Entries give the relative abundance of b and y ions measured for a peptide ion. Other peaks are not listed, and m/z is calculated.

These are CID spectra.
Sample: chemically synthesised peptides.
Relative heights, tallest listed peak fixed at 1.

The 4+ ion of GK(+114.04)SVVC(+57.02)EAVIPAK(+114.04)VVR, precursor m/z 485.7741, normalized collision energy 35
175.119 [0.050] [y1]
187.132 [0.050] [y3++]
229.482 [0.160] [y5+++]
243.637 [0.070] [b4++]
261.833 [0.020] [y6+++]
274.187 [0.060] [y2]
293.171 [0.210] [b5++]
299.527 [0.010] [y7+++]
300.167 [0.100] [b2]
308.200 [0.070] [y4++]
332.550 [0.020] [y8+++]
343.719 [0.020] [y5++]
356.229 [0.070] [y9+++]
373.256 [0.360] [y3]
387.199 [0.040] [b3]
392.245 [0.660] [y6++]
399.243 [0.120] [y10+++]
437.708 [0.220] [b7++]
448.787 [0.370] [y7++]
452.587 [1.000] [y11+++]
473.227 [0.330] [b8++]
486.267 [0.010] [b4]
498.322 [0.230] [y8++]
518.633 [0.030] [y13+++]
522.761 [0.100] [b9++]
523.280 [0.110] [b13+++]
533.840 [0.600] [y9++]
547.643 [0.120] [y14+++]
556.303 [0.090] [b14+++]
579.303 [0.100] [b10++]
585.336 [0.350] [b5]
589.326 [0.140] [b15+++]
598.362 [0.570] [y10++]
615.394 [0.130] [y4]
627.829 [0.090] [b11++]
663.348 [0.070] [b12++]
678.377 [0.640] [y11++]
686.431 [0.020] [y5]
727.911 [0.120] [y12++]
745.366 [0.050] [b6]
777.445 [0.020] [y13++]
783.484 [0.220] [y6]
784.417 [0.120] [b13++]
820.961 [0.010] [y14++]
874.409 [0.020] [b7]
896.568 [0.030] [y7]
1044.514 [0.010] [b9]

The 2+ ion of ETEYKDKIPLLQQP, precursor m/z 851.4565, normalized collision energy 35
244.129 [0.069] [y2]
360.140 [0.069] [b3]
372.188 [0.069] [y3]
447.714 [0.034] [b7++]
523.203 [0.034] [b4]
552.782 [0.069] [b9++]
590.358 [0.103] [y10++]
651.298 [0.069] [b5]
665.866 [0.103] [b11++]
671.890 [0.172] [y11++]
695.409 [0.138] [y6]
729.896 [0.138] [b12++]
736.411 [0.172] [y12++]
766.325 [0.207] [b6]
786.935 [1.000] [y13++]
793.925 [0.552] [b13++]
808.493 [0.448] [y7]
894.420 [0.034] [b7]
936.588 [0.552] [y8]
1007.504 [0.103] [b8]
1051.615 [0.069] [y9]
1179.710 [0.172] [y10]
1217.641 [0.034] [b10]
1330.725 [0.103] [b11]
1342.773 [0.069] [y11]
1458.784 [0.138] [b12]
1572.863 [0.034] [y13]

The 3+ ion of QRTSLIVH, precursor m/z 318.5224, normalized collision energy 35
156.077 [0.192] [y1]
184.618 [0.154] [y3++]
237.127 [0.115] [b4++]
241.160 [0.192] [y4++]
255.145 [0.269] [y2]
285.167 [0.231] [b2]
293.669 [0.269] [b5++]
350.211 [0.077] [b6++]
368.229 [1.000] [y3]
413.251 [0.077] [y7++]
473.247 [0.154] [b4]
481.313 [0.115] [y4]
586.331 [0.077] [b5]

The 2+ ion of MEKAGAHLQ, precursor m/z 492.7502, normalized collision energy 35
147.076 [0.160] [y1]
259.126 [0.010] [b5++]
260.160 [0.170] [y2]
261.090 [0.310] [b2]
363.174 [0.850] [b7++]
389.185 [0.110] [b3]
397.219 [0.240] [y3]
419.716 [0.910] [b8++]
427.230 [0.180] [y8++]
460.222 [1.000] [b4]
468.257 [0.090] [y4]
517.244 [0.060] [b5]
525.278 [0.430] [y5]
588.281 [0.070] [b6]
596.315 [0.850] [y6]
724.410 [0.710] [y7]
725.340 [0.670] [b7]
838.424 [0.720] [b8]
853.453 [0.180] [y8]

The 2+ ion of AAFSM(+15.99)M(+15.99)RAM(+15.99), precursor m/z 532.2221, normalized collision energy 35
166.053 [0.030] [y1]
237.090 [0.030] [y2]
290.150 [0.040] [b3]
344.135 [0.020] [y5++]
377.182 [0.050] [b4]
387.651 [0.090] [y6++]
393.191 [0.050] [y3]
449.699 [0.070] [b8++]
461.185 [1.000] [y7++]
496.704 [0.080] [y8++]
524.217 [0.240] [b5]
540.227 [0.080] [y4]
671.253 [0.040] [b6]
687.262 [0.110] [y5]
774.294 [0.220] [y6]
827.354 [0.050] [b7]
898.391 [0.140] [b8]
921.363 [0.040] [y7]

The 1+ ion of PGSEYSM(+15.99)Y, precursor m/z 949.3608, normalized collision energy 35
329.117 [0.111] [y2]
371.156 [0.433] [b4]
416.149 [0.167] [y3]
534.219 [1.000] [b5]
579.212 [0.311] [y4]
621.251 [0.556] [b6]
708.255 [0.056] [y5]
768.287 [0.500] [b7]
795.287 [0.156] [y6]
852.308 [0.067] [y7]

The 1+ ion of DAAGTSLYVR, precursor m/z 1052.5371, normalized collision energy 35
550.335 [0.010] [y4]
637.367 [0.020] [y5]
779.357 [0.010] [b8]
795.436 [0.010] [y7]
866.473 [0.020] [y8]
937.510 [1.000] [y9]

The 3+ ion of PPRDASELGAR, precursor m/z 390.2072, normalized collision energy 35
175.119 [0.030] [y1]
208.634 [0.030] [y4++]
233.624 [0.060] [b4++]
246.156 [0.020] [y2]
269.143 [0.020] [b5++]
303.178 [0.300] [y3]
312.659 [0.070] [b6++]
377.180 [0.220] [b7++]
416.262 [0.190] [y4]
433.722 [0.090] [b8++]
462.233 [0.030] [b9++]
487.754 [0.030] [y9++]
536.281 [1.000] [y10++]
545.304 [0.040] [y5]
624.310 [0.010] [b6]
703.373 [0.020] [y7]
753.353 [0.060] [b7]

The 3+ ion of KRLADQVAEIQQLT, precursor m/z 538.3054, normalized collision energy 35
233.150 [0.030] [y2]
292.679 [0.020] [b5++]
356.709 [0.010] [b6++]
361.208 [0.020] [y3]
398.287 [0.010] [b3]
406.243 [0.130] [b7++]
441.761 [0.100] [b8++]
489.267 [0.070] [y4]
506.283 [0.100] [b9++]
562.825 [0.090] [b10++]
584.352 [0.070] [b5]
626.854 [0.140] [b11++]
690.883 [0.860] [b12++]
747.425 [1.000] [b13++]

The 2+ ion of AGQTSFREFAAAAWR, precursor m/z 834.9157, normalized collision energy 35
257.124 [0.020] [b3]
358.172 [0.040] [b4]
361.198 [0.130] [y2]
396.711 [0.030] [y7++]
432.235 [0.200] [y3]
445.204 [0.030] [b5]
503.272 [0.270] [y4]
512.746 [0.030] [b9++]
539.283 [0.180] [y9++]
548.265 [0.060] [b10++]
574.310 [0.420] [y5]
583.783 [0.110] [b11++]
592.273 [0.030] [b6]
612.817 [0.250] [y10++]
619.302 [0.070] [b12++]
645.347 [0.450] [y6]
654.820 [0.020] [b13++]
656.333 [0.250] [y11++]
706.857 [0.180] [y12++]
747.860 [0.080] [b14++]
748.374 [0.320] [b7]
770.886 [0.180] [y13++]
792.415 [0.950] [y7]
799.397 [0.160] [y14++]
877.416 [0.280] [b8]
921.458 [0.800] [y8]
1024.485 [0.150] [b9]
1077.559 [0.040] [y9]
1095.522 [0.280] [b10]
1166.559 [0.400] [b11]
1224.627 [0.010] [y10]
1237.596 [0.530] [b12]
1308.633 [1.000] [b13]
1311.659 [0.010] [y11]
1494.712 [0.590] [b14]

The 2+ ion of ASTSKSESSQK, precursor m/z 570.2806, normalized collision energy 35
275.171 [0.013] [y2]
347.156 [0.040] [b4]
362.203 [0.040] [y3]
397.206 [0.067] [y7++]
440.722 [0.147] [y8++]
449.235 [0.213] [y4]
475.251 [0.187] [b5]
491.246 [1.000] [y9++]
497.228 [0.040] [b10++]
534.762 [0.467] [y10++]
562.283 [0.093] [b6]
578.278 [0.053] [y5]
665.310 [0.600] [y6]
691.326 [0.133] [b7]
778.358 [0.013] [b8]
793.405 [0.160] [y7]
865.390 [0.027] [b9]
880.437 [0.213] [y8]
981.485 [0.067] [y9]
993.448 [0.120] [b10]

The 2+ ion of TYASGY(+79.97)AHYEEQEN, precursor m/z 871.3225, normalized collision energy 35
265.118 [0.060] [b2]
336.155 [0.130] [b3]
390.162 [0.040] [y3]
466.171 [0.020] [b8++]
474.688 [0.020] [y7++]
519.205 [0.010] [y4]
547.703 [0.010] [b9++]
612.224 [0.060] [b10++]
648.247 [0.020] [y5]
660.232 [0.020] [y10++]
676.745 [0.050] [b11++]
703.748 [0.080] [y11++]
723.239 [0.140] [b6]
739.267 [0.580] [y12++]
740.774 [0.250] [b12++]
794.276 [0.060] [b7]
805.296 [1.000] [b13++]
811.310 [0.090] [y6]
820.799 [0.050] [y13++]
931.335 [0.150] [b8]
948.369 [0.040] [y7]
1019.406 [0.240] [y8]
1094.398 [0.100] [b9]
1223.441 [0.130] [b10]
1262.436 [0.080] [y9]
1319.458 [0.160] [y10]
1352.483 [0.240] [b11]
1406.490 [0.320] [y11]
1477.527 [0.180] [y12]
1480.542 [0.270] [b12]
1609.584 [0.010] [b13]

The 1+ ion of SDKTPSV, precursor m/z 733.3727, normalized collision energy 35
302.171 [0.110] [y3]
331.161 [0.340] [b3]
403.219 [0.190] [y4]
432.209 [1.000] [b4]
529.262 [0.020] [b5]
531.314 [0.100] [y5]
616.294 [0.060] [b6]

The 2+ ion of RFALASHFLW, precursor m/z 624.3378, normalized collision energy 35
205.097 [0.100] [y1]
318.181 [0.080] [y2]
375.214 [0.010] [b3]
392.217 [0.330] [b7++]
465.250 [0.030] [y3]
465.751 [1.000] [b8++]
472.753 [0.010] [y8++]
488.298 [0.030] [b4]
522.293 [0.830] [b9++]
546.287 [0.010] [y9++]
559.335 [0.060] [b5]
602.309 [0.120] [y4]
646.367 [0.050] [b6]
689.341 [0.030] [y5]
760.378 [0.020] [y6]
783.426 [0.150] [b7]
873.462 [0.010] [y7]
930.494 [0.150] [b8]
1043.578 [0.120] [b9]